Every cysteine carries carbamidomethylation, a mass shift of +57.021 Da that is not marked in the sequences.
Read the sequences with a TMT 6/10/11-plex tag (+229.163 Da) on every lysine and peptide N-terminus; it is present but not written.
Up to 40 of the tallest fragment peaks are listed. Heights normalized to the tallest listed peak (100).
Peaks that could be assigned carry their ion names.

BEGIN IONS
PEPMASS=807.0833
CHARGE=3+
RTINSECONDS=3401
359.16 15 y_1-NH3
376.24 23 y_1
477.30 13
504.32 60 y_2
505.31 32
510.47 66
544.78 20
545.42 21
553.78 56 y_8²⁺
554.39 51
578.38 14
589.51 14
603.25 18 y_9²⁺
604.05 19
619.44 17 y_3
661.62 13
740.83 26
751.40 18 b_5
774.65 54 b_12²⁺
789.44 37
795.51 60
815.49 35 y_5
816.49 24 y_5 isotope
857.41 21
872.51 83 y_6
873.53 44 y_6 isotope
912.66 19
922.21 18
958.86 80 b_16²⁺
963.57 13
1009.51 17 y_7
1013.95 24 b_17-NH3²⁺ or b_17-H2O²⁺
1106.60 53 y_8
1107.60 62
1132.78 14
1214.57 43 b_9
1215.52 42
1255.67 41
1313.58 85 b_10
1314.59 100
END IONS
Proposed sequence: SLYSACSSEVPHGPVDQK (high)
PTMs: only the fixed ones
Chemical formula: C99[13C]8H169N25[15N]2O34S
Mass error: +1.1 ppm
Intensity explained: 51%
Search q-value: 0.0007
Neutral mass: 2418.228 Da
Specificity: one end was not made by the enzyme
Order taken from the database: S1-A5, C6-E9, P14-V15

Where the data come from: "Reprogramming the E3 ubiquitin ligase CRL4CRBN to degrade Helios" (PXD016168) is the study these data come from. The biological source of the sample is Homo sapiens. Experimental condition: run type: fraction series; strain: Jurkat; material: cells; health: T-cell acute lymphoblastic leukemia cell line; time: 4 hours; tmt channels: vehicle (DMSO) x3, ALV1 1 µM, ALV2 1 µM; fraction: 6. Proteins were subjected to digestion with trypsin. Fragmentation by CID; spectra measured on Orbitrap Fusion Lumos. Low-resolution MS/MS; allow 0.5 m/z on fragment masses.